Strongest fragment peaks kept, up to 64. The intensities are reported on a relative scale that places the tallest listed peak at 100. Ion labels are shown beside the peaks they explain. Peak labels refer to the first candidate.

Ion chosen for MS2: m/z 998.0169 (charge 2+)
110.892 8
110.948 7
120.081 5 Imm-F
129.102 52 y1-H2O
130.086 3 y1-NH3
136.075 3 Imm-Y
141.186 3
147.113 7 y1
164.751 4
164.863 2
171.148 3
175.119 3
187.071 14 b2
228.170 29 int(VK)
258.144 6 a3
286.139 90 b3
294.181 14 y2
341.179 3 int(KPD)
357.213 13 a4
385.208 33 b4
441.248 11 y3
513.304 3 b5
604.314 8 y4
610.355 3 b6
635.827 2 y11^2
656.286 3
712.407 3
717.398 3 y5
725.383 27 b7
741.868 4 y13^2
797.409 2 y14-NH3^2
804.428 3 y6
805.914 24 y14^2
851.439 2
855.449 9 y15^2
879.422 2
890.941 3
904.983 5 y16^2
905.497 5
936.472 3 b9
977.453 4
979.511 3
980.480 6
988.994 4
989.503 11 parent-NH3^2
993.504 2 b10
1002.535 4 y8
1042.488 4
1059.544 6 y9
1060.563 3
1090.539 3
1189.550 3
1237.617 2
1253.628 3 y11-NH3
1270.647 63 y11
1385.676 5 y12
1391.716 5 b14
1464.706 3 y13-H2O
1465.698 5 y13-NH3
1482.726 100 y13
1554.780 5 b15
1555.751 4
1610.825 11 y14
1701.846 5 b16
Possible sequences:
  GEVVKPDPNGPTSLYFFK: 0.99
PTMs: none
Molecular formula: C94H139N21O27
Precursor mass error: +2.2 ppm
Matched intensity: 88%
Bond coverage: 14 of 17
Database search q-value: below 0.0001
Order not shown by the fragments: G1-E2, P8-N9, P11-T12

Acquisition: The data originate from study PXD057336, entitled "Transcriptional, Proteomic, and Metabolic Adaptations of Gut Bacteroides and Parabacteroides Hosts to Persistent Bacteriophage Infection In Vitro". Digestion was done with trypsin. Tandem mass spectra were obtained on Orbitrap Exploris 480 by means of HCD fragmentation.